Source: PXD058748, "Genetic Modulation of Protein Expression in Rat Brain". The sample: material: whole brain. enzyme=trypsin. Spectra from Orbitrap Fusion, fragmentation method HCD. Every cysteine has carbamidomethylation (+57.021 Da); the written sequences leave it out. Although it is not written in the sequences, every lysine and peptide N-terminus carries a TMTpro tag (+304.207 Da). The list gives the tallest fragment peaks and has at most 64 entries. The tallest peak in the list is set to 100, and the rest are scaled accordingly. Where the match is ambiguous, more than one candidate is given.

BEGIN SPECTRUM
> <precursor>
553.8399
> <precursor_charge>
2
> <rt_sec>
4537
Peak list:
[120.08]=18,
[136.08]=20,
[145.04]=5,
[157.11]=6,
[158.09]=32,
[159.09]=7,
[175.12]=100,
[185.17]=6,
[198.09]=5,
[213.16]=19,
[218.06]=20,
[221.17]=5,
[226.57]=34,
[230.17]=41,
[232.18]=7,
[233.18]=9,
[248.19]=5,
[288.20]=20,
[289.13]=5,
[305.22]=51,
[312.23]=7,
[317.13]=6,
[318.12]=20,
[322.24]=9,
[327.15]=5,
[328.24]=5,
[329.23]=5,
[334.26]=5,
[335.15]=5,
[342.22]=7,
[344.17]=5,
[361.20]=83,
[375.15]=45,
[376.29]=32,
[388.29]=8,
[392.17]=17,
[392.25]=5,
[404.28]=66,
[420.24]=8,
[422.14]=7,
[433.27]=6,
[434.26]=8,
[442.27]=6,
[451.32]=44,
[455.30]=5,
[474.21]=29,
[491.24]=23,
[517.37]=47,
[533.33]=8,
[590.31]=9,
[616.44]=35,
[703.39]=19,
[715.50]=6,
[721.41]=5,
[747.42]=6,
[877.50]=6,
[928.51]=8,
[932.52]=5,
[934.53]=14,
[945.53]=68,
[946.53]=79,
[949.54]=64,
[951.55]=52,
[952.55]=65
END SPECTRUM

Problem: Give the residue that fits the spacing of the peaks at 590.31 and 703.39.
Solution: The spacing of 113.08 matches leucine or isoleucine (L/I), whose residue mass is 113.08.

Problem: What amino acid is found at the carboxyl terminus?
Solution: Arginine, symbol R.

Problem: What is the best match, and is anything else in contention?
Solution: VIVVGCR [secure]

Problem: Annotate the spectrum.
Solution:
y1-H2O	157.11
y1-NH3	158.09
y1	175.12
cleaved tag	305.22
int. IVV	312.23
int. VGC	317.13
y2-NH3	318.12
y2	335.15
y3-NH3	375.15
a1	376.29
y3	392.17
b1	404.28
y4-NH3	474.21
y4	491.24
b2	517.37
y5	590.31
b3	616.44
y6	703.39
b4	715.50

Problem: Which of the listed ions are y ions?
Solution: y1, y2, y3, y4, y5 and y6.

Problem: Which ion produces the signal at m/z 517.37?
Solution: m/z 517.37, ion b2, the first 2 residues (VI), charge 1+.